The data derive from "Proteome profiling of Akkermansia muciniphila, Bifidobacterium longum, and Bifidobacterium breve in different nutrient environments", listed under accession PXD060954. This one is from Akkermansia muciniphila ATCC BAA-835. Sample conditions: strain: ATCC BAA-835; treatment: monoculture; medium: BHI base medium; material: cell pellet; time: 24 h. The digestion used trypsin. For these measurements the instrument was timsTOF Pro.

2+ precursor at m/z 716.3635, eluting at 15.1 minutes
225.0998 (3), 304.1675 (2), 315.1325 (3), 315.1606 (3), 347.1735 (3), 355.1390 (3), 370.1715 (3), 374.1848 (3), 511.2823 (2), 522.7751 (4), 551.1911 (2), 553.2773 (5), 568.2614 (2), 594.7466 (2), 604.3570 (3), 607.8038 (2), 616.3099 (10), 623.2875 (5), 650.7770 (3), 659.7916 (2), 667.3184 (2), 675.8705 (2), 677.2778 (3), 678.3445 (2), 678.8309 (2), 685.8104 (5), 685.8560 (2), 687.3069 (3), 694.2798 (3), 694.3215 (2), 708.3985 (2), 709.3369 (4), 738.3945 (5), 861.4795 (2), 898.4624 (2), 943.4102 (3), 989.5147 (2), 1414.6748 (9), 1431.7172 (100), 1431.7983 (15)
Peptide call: SLNEHSDFILTR
Match confidence: 60%
Alternative assignments: -
Peaks accounted for:
ion	m/z
y10 2+	616.3099
b3	315.1606
y10-NH3 2+	607.8038
p	1431.7172